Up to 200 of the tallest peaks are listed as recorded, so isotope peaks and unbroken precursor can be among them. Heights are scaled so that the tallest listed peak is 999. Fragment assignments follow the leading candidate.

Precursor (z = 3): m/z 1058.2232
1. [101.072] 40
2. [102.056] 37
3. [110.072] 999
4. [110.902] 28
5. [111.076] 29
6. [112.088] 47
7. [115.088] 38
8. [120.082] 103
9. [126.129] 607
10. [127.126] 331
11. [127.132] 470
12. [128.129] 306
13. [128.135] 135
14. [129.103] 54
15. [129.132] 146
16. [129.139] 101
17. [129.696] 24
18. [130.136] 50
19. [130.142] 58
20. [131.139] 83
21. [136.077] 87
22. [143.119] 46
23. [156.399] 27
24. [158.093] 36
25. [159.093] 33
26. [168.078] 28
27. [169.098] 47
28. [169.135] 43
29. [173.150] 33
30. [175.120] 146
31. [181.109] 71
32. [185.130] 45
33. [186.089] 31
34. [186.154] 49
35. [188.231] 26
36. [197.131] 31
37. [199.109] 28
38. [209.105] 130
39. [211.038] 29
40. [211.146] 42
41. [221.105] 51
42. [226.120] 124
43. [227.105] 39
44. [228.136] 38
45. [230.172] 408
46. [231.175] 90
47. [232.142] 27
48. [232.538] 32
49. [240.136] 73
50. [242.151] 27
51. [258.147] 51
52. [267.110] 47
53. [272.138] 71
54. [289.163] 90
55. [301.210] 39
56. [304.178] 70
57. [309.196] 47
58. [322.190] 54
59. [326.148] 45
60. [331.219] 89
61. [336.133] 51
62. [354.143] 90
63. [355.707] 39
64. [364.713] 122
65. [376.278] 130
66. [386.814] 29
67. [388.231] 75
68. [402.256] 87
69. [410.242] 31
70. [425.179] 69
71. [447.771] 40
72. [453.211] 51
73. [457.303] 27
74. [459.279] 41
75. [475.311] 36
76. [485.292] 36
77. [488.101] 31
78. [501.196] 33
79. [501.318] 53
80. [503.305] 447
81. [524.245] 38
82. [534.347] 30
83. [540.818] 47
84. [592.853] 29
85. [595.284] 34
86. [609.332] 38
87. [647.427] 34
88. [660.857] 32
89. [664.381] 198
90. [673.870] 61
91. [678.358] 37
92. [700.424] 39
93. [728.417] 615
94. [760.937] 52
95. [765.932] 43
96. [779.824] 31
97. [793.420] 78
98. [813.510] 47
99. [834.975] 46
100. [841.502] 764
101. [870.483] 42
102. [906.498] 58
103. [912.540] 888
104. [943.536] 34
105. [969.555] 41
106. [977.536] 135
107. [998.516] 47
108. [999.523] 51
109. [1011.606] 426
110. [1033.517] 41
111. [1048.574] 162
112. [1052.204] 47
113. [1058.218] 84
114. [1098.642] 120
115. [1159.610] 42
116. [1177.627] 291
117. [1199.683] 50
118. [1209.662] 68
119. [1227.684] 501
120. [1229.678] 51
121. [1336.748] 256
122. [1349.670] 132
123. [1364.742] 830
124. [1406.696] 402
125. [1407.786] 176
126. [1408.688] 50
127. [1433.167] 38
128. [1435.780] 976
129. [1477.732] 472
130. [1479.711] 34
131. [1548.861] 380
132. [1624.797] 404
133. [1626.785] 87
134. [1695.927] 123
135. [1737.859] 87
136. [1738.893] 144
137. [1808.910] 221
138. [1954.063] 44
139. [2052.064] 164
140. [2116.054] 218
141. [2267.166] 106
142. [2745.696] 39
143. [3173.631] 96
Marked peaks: y1 +R at 175.120; y2 +G at 232.142; y3 +G at 289.163; y4 +V at 388.231; y5 +I at 501.318; y6 +Y at 664.381; y7 +E at 793.420; y8 +I at 906.498; y9 +A at 977.536; y10 +A at 1048.574; y11 +E at 1177.627; y13 +GD at 1349.670; y14 +G at 1406.696; y15 +A at 1477.732; y16 +F at 1624.797; y18 +AL at 1808.910; b1 +[TMT6plex]-T at 331.219; b2 +A at 402.256; b3 +T at 503.305; b5 +PQ at 728.417; b6 +I at 841.502; b7 +A at 912.540; b8 +V at 1011.606; b9 +S at 1098.642; b10 +E at 1227.684; b11 +H at 1364.742; b12 +A at 1435.780; b13 +L at 1548.861; b14 +F at 1695.927; b18^2 at 998.516; b21 +EAA at 2267.166; y1-NH3 at 158.093; y3-NH3 at 272.138; y11-H2O at 1159.610; b3-H2O at 485.292; b10-H2O at 1209.662; b11-H2O^2 at 673.870; b13-H2O^2 at 765.932; a3 at 475.311; a5 at 700.424; a6 at 813.510; a10 at 1199.683; a11 at 1336.748; a12 at 1407.786; parent^3 at 1058.218; HA-CO internal at 181.109; IA internal at 185.130; AGG internal at 186.089; TP internal at 199.109; HA internal at 209.105; PQ internal at 226.120; AVS-H2O internal at 240.136; QI internal at 242.151; AVS internal at 258.147; EH internal at 267.110; HAL internal at 322.190; SEH-H2O internal at 336.133; SEH internal at 354.143; PQIA internal at 410.242; SEHA internal at 425.179; VSEH internal at 453.211; imm(Q) at 101.072; imm(E) at 102.056; imm(H) at 110.072; imm(R-NH3) at 112.088; imm(F) at 120.082; imm(Y) at 136.077; intact tag at 230.172; tag reporter at 126.129; tag reporter at 127.126; tag reporter at 127.132; tag reporter at 128.129; tag reporter at 128.135; tag reporter at 129.132; tag reporter at 129.139; tag reporter at 130.136; tag reporter at 130.142; tag reporter at 131.139; imm(H) M+1 at 111.076; intact tag M+1 at 231.175
Possible peptides:
1) [TMT6plex]-TATPQIAVSEHALFAGGDEAAIEYIVGGR (0.99)
PTMs: a TMT 6/10/11-plex tag on the N-terminus
Molecular formula: C138[13C]4H223N36[15N]O45
Theoretical neutral mass: 3171.6403 Da
Mass error: +2.3 ppm
Explained intensity: 83%
Cleavages seen: 26 of 28
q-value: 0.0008
Source protein: Flp pilus assembly protein CpaB (cpaB3, Q0KCZ7)
Residues the ladder does not order: P4-Q5, G17-D18

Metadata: Sampled organism(s): Cupriavidus necator H16. The sample: strain: H16; material: cells. Digest: trypsin. Note that the instrument was Q Exactive. Peaks come from MaxQuant's processed lists, in which most multiply charged fragments are given as 1+.